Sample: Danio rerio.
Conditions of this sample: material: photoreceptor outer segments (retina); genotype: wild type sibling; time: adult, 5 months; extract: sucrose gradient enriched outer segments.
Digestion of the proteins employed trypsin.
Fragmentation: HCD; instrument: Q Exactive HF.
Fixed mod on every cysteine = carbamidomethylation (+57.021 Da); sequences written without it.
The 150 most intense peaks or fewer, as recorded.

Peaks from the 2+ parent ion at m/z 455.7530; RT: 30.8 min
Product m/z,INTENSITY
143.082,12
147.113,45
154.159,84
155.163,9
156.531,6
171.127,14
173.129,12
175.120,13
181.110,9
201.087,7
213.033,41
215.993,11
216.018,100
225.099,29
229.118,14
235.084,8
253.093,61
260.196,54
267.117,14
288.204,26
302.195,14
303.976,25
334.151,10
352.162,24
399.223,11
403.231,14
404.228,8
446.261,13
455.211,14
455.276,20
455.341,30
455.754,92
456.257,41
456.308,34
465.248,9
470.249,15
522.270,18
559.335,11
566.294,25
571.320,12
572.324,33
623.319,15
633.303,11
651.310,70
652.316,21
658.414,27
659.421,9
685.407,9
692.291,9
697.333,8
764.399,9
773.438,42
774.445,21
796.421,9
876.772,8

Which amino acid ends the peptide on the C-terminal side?
Lysine, K.

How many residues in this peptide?
Residues: 8.

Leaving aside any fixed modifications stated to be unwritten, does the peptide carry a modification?
No modification to report.

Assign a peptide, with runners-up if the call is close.
HDVIGEIK
Conf.: 0.99

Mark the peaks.
y1	147.113
a2	225.099
b2-H2O	235.084
b2	253.093
y2	260.196
b3-H2O	334.151
b3	352.162
int. VIGE	399.223
y4	446.261
precursor(2+)	455.754
precursor(2+) iso1	456.257
b4	465.248
b5	522.270
a6	623.319
b6-H2O	633.303
b6	651.310
b6 iso1	652.316
y6	658.414
y6 iso1	659.421
b7	764.399
y7	773.438
y7 iso1	774.445

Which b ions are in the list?
b2, b3, b4, b5, b6 and b7.

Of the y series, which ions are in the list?
y1, y2, y4, y6 and y7.

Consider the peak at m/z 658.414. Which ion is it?
Ion y6 is the peak at m/z 658.414: the last 6 residues (VIGEIK), charge 1+.

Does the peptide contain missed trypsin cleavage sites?
None were missed.